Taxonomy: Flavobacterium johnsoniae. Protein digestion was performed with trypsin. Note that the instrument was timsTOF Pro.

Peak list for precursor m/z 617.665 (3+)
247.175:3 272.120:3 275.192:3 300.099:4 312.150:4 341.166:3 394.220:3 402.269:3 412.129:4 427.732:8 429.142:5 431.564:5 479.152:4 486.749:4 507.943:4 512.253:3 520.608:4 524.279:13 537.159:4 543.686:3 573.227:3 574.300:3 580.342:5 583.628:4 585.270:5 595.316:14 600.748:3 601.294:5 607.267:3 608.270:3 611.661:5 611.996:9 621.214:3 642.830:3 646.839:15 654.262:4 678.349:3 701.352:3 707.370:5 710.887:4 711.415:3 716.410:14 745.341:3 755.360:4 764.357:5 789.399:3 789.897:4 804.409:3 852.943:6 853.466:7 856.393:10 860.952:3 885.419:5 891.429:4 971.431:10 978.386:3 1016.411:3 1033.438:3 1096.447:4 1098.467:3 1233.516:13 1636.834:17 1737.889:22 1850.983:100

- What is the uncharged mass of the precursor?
  1849.973 Da, where the mass equals 3 times (m/z − 1.00728).

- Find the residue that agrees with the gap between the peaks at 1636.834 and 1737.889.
  The interval measures 101.055 and matches threonine (T), residue mass 101.048.

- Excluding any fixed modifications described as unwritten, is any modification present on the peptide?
  No, none.

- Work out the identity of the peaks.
  y4 at 402.269 | y6 +WQ at 716.410 | y7 +H at 853.466 | y11++ at 646.839 | y12++ +K at 710.887 | y13+++ +T at 507.943 | y14 +D at 1636.834 | y15 +T at 1737.889 | b8 at 885.419 | b15++ at 852.943 | y15-NH3++ at 860.952 | b3-H2O at 312.150 | prec-H2O+++ at 611.661 | prec-NH3+++ at 611.996 | prec at 1850.983

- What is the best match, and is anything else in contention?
  LTDTKPDNIHWQGVVK
Confidence: high